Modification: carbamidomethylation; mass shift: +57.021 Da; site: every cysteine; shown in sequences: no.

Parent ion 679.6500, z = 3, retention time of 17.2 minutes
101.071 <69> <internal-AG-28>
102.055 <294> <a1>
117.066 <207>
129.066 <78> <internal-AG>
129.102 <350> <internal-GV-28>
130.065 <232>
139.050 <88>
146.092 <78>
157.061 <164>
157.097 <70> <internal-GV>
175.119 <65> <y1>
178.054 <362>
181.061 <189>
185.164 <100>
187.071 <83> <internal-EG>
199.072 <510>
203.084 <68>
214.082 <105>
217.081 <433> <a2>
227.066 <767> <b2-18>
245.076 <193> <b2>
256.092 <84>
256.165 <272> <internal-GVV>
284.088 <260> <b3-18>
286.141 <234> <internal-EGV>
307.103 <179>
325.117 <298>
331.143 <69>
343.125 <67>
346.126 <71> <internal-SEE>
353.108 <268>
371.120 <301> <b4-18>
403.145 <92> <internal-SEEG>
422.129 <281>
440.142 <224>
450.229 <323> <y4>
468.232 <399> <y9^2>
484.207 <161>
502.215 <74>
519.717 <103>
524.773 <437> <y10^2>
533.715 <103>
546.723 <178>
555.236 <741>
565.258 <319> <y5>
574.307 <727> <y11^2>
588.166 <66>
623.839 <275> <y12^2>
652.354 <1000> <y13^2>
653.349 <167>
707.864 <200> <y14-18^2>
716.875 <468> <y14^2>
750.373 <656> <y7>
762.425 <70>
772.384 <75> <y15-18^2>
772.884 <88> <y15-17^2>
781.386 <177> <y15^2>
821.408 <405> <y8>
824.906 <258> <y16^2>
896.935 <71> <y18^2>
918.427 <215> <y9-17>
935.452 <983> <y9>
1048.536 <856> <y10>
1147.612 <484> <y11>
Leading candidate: EDGSSEEGVVINAGKDSTSR
Match probability: 0.99
Modified residues: none | Monoisotopic mass: 2035.9294 Da | Precursor mass error: -0.6 ppm | Matched intensity: 70% | Stretches of unproven order: E1-D2, G3-S4, G14-K15, S17-S19

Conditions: The sample is from Homo sapiens. Experimental condition: material: ejaculated spermatozoa. Fragmentation by HCD.